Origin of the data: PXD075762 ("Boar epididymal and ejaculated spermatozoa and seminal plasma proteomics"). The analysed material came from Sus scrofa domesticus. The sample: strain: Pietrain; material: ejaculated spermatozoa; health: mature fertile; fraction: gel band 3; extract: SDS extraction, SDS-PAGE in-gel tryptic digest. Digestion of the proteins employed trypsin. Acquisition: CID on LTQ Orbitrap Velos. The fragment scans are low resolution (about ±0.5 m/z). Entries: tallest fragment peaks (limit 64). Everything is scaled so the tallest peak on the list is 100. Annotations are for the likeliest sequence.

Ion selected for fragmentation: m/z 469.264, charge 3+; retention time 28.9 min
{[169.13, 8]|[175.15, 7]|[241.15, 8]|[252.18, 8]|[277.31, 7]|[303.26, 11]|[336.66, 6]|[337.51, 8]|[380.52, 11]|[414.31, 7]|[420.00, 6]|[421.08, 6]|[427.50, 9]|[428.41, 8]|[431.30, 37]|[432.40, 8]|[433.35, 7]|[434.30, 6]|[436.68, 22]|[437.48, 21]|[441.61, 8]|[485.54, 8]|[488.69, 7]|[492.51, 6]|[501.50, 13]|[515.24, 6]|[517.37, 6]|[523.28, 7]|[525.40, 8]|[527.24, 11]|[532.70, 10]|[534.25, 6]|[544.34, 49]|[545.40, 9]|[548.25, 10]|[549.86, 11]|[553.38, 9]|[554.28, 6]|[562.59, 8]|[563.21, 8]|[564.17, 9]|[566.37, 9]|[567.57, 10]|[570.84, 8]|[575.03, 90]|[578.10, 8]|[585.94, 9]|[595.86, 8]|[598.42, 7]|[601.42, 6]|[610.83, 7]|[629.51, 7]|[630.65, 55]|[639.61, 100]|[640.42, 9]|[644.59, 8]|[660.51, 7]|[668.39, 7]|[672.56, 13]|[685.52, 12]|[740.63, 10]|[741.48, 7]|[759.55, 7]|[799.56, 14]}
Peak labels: 175.15 -> y1, 303.26 -> y2, 431.30 -> y3, 544.34 -> y4, 672.56 -> y5, 759.55 -> y6, 380.52 -> y6++, 436.68 -> y7++, 501.50 -> y8++, 575.03 -> y9++, 639.61 -> y10++, 534.25 -> b4, 414.31 -> y3-NH3, 630.65 -> y10-H2O++, 241.15 -> b2-NH3, 517.37 -> b4-NH3, 432.40 -> y3 iso1, 545.40 -> y4 iso1
Best match: KEFELSKLQQR
How sure: 0.99
Modifications: none
Monoisotopic mass: 1404.7725 Da
Matched intensity: 54%
Bonds covered: 10 of 10
Protein match: Lon protease homolog, mitochondrial (LONP1, A0A8D1J7Z7)
Taxon: Sus scrofa
Observed mass: 1404.770 Da